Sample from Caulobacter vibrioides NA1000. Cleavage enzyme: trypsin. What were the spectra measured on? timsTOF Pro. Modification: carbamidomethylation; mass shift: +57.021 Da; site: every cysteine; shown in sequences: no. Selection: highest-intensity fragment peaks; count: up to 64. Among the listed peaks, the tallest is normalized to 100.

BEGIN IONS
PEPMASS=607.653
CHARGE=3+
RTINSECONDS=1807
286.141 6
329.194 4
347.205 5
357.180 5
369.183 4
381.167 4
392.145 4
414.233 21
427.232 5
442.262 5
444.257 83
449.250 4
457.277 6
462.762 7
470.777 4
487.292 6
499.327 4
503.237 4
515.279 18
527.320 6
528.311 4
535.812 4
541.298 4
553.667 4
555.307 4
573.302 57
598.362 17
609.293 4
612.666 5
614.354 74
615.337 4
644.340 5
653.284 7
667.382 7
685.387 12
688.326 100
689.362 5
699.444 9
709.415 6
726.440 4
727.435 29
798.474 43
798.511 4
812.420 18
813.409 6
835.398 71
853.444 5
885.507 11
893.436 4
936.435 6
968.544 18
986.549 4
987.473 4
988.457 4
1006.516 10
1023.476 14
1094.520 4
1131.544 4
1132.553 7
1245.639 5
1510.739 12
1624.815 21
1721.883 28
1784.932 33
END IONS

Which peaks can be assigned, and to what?
347.205 [y3 +ATR], 444.257 [y4 +P], 573.302 [y5 +E], 688.326 [y6 +D], 835.398 [y7 +F], 936.435 [y8 +T], 1023.476 [y9 +S], 1094.520 [y10 +A], 515.279 [b5], 614.354 [b6 +V], 727.435 [b7 +I], 798.474 [b8 +A], 885.507 [b9 +S], 986.549 [b10 +T], 329.194 [y3-H2O], 427.232 [y4-NH3], 503.237 [y9-H2O++], 968.544 [b10-H2O], 487.292 [a5], 699.444 [a7], 286.141 [internal GEV], 392.145 [internal FDE], 414.233 [internal VKGE]

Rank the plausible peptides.
TVKGEVIASTFDEPATR
Confidence in the match: 99%

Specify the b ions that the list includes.
b5, b6, b7, b8, b9 and b10.